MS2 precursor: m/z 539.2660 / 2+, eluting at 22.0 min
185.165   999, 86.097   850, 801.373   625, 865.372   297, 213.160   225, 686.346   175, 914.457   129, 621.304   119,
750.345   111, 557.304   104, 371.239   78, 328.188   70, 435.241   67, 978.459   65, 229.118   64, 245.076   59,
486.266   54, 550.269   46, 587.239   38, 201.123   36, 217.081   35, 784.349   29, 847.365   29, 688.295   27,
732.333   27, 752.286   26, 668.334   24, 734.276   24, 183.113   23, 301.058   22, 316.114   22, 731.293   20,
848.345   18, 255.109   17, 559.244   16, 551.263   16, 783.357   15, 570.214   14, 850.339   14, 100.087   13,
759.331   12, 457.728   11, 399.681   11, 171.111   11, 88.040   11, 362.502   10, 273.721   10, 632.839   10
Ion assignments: y3 +RM(ox)I = 435.241; y4 +D = 550.269; y5 +A = 621.304; y6 +E = 750.345; y7 +D = 865.372; y8 +L = 978.459; b2 +VL = 213.160; b3 +D = 328.188; y3-CH4SO = 371.239; y4-CH4SO = 486.266; y5-CH4SO = 557.304; y6-CH4SO = 686.346; y6-H2O = 732.333; y7-CH4SO = 801.373; y7-H2O = 847.365; y7-NH3 = 848.345; y8-CH4SO = 914.457; a2 = 185.165; int. LD-CO = 201.123; int. DE-CO = 217.081; int. LD = 229.118; int. DE = 245.076; int. DEA = 316.114; L/I immonium = 86.097; D immonium = 88.040
Peptide call: VLDEADRM(ox)I [fair, 75%]; alternatively VLDEADRM(ox)L [speculative, 20%]
Mass alone cannot separate the I and L versions.

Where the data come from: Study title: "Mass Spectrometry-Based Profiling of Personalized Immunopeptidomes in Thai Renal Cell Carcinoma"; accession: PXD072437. The sample was prepared from Homo sapiens. Sample conditions: material: kidney tumour tissue; clinical group: renal cell carcinoma; extract: HLA class I immunopeptides (W6/32 immunoprecipitation); fraction: 2. The samples were not digested with a protease. Run on Q Exactive HF.